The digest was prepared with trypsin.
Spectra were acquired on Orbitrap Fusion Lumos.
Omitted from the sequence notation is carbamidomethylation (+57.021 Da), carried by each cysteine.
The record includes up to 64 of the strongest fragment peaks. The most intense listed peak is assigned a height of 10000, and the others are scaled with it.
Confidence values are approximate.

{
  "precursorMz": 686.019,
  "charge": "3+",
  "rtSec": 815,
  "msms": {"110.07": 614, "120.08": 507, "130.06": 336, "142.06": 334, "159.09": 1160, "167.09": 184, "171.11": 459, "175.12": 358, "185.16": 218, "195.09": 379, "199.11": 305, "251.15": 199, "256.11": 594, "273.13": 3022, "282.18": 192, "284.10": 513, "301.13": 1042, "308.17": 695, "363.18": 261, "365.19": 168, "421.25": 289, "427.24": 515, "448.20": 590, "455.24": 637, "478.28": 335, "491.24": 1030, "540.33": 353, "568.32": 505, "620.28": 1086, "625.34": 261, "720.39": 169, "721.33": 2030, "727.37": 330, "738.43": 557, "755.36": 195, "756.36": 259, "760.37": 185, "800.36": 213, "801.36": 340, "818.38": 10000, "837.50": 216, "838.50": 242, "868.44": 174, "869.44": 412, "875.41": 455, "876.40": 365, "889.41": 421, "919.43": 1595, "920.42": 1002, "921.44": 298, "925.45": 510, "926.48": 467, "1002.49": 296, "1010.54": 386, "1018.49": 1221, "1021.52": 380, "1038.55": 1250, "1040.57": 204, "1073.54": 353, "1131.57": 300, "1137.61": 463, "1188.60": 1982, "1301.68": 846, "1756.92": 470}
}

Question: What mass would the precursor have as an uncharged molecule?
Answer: Result 2055.035 Da; calc: (m/z − 1.00728) × 3.

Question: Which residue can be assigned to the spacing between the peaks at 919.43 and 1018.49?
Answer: Gap 99.06: valine (V), residue mass 99.07.

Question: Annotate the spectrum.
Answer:
- 110.07: imm. H
- 120.08: imm. F
- 159.09: imm. W
- 167.09: int(GH-CO)
- 171.11: int(LG)
- 175.12: y1
- 195.09: int(GH)
- 199.11: int(TP)
- 251.15: int(HL)
- 273.13: a2
- 284.10: b2-NH3
- 301.13: b2
- 308.17: int(LGH)
- 363.18: y3
- 365.19: int(GHLG)
- 421.25: int(LGHL)
- 448.20: b3
- 455.24: int(FLGH)
- 491.24: y4
- 620.28: y5
- 721.33: y6
- 727.37: a6
- 755.36: b6
- 800.36: y7-H2O
- 818.38: y7
- 868.44: b7
- 919.43: y8
- 1018.49: y9
- 1021.52: b9-NH3
- 1038.55: b9
- 1131.57: y10
- 1137.61: b10
- 1188.60: y11
- 1301.68: y12

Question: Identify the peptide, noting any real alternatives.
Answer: NWFLGHLGLVTPTEQGMR
Confidence: very strong, 99%
Also possible: nothing close

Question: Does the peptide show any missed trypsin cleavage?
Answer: It has none.

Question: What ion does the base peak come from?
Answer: The m/z 818.38 peak is y7, meaning the last 7 residues (PTEQGMR), charge 1+.